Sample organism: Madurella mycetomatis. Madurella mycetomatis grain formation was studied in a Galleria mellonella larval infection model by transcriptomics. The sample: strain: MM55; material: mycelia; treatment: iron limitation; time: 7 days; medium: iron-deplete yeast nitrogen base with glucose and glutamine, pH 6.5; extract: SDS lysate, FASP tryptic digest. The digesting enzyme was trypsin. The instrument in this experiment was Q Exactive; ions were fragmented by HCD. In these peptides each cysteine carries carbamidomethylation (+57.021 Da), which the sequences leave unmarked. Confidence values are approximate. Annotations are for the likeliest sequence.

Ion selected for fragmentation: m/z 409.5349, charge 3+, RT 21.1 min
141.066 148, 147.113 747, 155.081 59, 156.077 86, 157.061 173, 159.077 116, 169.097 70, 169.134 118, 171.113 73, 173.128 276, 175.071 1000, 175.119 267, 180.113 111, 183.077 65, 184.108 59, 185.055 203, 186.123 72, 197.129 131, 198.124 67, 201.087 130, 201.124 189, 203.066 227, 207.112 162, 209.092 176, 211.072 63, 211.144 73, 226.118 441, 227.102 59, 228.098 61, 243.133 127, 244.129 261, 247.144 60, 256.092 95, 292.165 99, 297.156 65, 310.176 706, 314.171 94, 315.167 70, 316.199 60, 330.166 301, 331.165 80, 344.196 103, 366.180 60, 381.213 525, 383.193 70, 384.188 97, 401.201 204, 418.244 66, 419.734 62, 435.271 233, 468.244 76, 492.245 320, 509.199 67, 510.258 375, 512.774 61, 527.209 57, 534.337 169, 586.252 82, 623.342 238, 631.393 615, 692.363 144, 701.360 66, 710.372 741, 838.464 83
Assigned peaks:
ion	m/z
y1	147.11
y2	310.18
y3	381.21
y4	510.26
y5	623.34
y6	710.37
y7	838.46
y7(2+)	419.73
y9(2+)	512.77
b2	203.07
y2-H2O	292.17
y4-H2O	492.25
y6-H2O	692.36
y8-H2O(2+)	468.24
b2-H2O	185.06
b3-H2O	256.09
b6-H2O	586.25
a2	175.07
int SA-H2O	141.07
int SA	159.08
int SL-CO	173.13
int EA-H2O	183.08
int EA	201.09
int SL	201.12
int LE	243.13
int DK	244.13
int LEA	314.17
int ADK	315.17
int SLE	330.17
int SLEA	401.20
Matches:
1. DSADKSLEAYK (99%)
Molecular formula: C52H83N13O21; Mass error: +0.2 ppm; Organism: Madurella mycetomatis; Precursor neutral mass: 1225.583 Da